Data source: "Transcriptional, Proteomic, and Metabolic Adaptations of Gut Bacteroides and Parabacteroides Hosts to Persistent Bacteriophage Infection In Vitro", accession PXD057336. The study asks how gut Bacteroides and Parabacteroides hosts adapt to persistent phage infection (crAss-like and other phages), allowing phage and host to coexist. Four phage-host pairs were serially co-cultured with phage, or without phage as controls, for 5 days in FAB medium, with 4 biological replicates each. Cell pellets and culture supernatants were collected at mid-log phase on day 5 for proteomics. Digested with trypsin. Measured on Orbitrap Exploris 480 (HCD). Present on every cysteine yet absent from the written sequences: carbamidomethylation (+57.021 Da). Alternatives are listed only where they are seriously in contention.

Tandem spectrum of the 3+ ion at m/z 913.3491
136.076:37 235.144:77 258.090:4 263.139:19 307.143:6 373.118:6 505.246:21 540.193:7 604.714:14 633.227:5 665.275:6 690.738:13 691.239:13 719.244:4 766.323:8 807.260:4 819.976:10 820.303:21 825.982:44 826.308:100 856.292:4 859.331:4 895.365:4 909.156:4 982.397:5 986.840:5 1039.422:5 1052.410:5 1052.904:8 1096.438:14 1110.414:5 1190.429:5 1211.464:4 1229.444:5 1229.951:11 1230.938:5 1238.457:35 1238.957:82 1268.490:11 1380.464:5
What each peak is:
mz,ion
1238.957,y23++ iso1
235.144,a2+
136.076,Imm-Y
1238.457,y23++
505.246,y4+
263.139,b2+
1096.438,y10+
1229.951,y23-NH3++
1268.490,y12+
1052.904,y20++ iso1
766.323,y6+
307.143,y2+
373.118,internal-PCD
665.275,y5+
1052.410,y20++
982.397,y8+
1229.444,y23-H2O++
1039.422,y9+
895.365,y7+
1211.464,y11+
258.090,internal-PC
Suggested sequence: YVPCDHCHGSGAEGDGGSETCPTCK (almost certain, 99%)
PTMs: only the fixed ones; Elemental formula: C107H160N34O43S4; Intensity explained: 58%; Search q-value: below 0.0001; Precursor neutral mass: 2737.025 Da